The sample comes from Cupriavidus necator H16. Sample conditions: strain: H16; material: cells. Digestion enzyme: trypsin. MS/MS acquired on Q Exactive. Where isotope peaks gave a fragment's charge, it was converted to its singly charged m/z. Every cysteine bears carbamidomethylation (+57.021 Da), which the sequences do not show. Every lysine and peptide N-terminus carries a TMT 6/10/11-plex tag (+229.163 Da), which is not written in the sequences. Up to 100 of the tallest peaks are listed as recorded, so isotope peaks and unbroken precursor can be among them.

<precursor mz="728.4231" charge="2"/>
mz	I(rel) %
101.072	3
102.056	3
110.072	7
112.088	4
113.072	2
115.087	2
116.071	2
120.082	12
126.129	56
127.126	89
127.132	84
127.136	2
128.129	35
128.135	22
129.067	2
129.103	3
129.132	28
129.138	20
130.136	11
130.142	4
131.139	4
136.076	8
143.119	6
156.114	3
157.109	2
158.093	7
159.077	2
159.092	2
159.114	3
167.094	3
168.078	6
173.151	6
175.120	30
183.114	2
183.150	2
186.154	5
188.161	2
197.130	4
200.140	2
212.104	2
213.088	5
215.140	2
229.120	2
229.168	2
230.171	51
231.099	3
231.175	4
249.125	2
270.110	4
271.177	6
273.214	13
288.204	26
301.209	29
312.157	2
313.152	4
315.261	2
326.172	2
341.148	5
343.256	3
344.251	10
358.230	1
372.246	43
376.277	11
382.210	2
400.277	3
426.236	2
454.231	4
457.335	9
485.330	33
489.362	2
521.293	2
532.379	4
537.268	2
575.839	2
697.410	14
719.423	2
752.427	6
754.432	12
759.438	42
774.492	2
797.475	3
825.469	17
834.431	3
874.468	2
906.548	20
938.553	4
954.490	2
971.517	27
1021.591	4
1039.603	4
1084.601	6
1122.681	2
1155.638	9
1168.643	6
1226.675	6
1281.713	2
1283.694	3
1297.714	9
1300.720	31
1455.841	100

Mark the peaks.
175.120: y1 +R, 288.204: y2 +L, 759.438: y7, 874.468: y8 +D, 971.517: y9 +P, 1084.601: y10 +L, 1155.638: y11 +A, 301.209: b1 +A, 372.246: b2 +A, 485.330: b3 +L, 697.410: b5 +PD, 754.432: b6 +G, 825.469: b7 +A, 938.553: b8 +L, 1039.603: b9 +T, 1168.643: b10 +E, 157.109: y1-H2O, 158.093: y1-NH3, 271.177: y2-NH3, 954.490: y9-NH3, 1021.591: b9-H2O, 273.214: a1, 344.251: a2, 457.335: a3, 797.475: a7, 719.423: precursor-H2O^2, 1455.841: precursor, 101.072: GA-CO internal, 129.067: GA internal, 197.130: LT-H2O internal, 213.088: PD internal, 215.140: LT internal, 231.099: TE internal, 270.110: PDG internal, 326.172: LPD internal, 341.148: PDGA internal, 454.231: PDGAL internal, 102.056: immonium E, 112.088: immonium R-NH3, 230.171: whole tag, 126.129: tag reporter, 127.126: tag reporter, 127.132: tag reporter, 127.136: tag reporter, 128.129: tag reporter, 128.135: tag reporter, 129.132: tag reporter, 129.138: tag reporter, 130.136: tag reporter, 130.142: tag reporter, 131.139: tag reporter, 231.175: whole tag M+1

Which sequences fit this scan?
AALPDGALTELR 99%

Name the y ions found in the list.
y1, y2, y7, y8, y9, y10 and y11.